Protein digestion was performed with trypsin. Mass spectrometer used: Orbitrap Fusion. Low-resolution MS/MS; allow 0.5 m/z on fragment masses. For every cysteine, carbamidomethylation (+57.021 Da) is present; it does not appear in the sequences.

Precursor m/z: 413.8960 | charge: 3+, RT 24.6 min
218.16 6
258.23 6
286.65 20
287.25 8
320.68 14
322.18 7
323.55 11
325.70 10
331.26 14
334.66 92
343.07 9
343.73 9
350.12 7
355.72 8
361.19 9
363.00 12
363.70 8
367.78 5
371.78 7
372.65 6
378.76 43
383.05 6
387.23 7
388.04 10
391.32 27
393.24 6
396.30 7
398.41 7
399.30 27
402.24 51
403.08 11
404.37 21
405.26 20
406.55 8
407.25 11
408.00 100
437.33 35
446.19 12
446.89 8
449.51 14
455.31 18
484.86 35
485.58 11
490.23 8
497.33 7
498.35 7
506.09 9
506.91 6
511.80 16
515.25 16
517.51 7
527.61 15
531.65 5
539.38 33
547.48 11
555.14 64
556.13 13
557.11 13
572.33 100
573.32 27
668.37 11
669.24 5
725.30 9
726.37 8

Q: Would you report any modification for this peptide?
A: The answer is no.

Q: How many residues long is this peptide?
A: It has 13 residues.

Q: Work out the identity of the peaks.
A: {"218.16": "y2", "331.26": "y3", "402.24": "y4", "515.25": "y5", "258.23": "y5^2+", "572.33": "y6", "286.65": "y6^2+", "343.73": "y7^2+", "371.78": "y8^2+", "555.14": "b6", "334.66": "b7^2+", "725.30": "b8", "455.31": "b10^2+", "511.80": "b11^2+", "547.48": "b12^2+", "497.33": "y5-18", "446.19": "b10-18^2+", "668.37": "y7-17 or b7", "408.00": "precursor-18^3+", "403.08": "y4 13C", "556.13": "b6 13C", "573.32": "y6 13C"}

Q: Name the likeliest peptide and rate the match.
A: HSEGSGLGLAIAK (confidence 99%)

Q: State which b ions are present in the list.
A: b6, b7, b8, b10, b11 and b12.

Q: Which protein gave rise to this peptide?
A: histidine kinase (B2M23_00505, A0AAC9W1I8), residues 703 to 715; number of other genes with the same peptide: 2.

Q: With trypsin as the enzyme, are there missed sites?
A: None present.

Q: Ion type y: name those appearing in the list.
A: y2, y3, y4, y5, y6, y7 and y8.